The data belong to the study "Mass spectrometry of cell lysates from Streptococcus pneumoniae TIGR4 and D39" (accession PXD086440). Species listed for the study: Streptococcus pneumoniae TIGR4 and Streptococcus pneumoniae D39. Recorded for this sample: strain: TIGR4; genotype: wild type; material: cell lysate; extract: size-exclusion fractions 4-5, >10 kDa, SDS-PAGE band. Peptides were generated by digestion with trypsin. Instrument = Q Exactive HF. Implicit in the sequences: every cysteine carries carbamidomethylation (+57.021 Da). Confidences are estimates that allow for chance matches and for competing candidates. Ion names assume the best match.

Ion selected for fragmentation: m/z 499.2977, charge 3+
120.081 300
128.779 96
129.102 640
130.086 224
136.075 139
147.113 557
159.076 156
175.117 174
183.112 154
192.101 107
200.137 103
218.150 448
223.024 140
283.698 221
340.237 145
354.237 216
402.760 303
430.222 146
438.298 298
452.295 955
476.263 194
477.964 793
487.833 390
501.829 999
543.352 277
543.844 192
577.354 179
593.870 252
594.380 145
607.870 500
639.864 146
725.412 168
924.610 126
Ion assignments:
- y1-H2O, 129.102
- y1-NH3, 130.086
- y1, 147.113
- y2-H2O, 200.137
- y2, 218.150
- b6++, 354.237
- b7++, 402.760
- b8++, 452.295
- precursor-CH4SO+++, 477.964
- b9++, 501.829
- b5-NH3, 577.354
- b5, 594.380
- b11++, 639.864
- y7-CH4SO, 725.412
Interpretation: RRPAILPVVM(+15.99)EAK, 99%
Modified residues: oxidation on M10
Theoretical neutral mass: 1494.8705 Da
Error: +0.5 ppm
Matched intensity: 59%
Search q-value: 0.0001
Precursor neutral mass: 1494.871 Da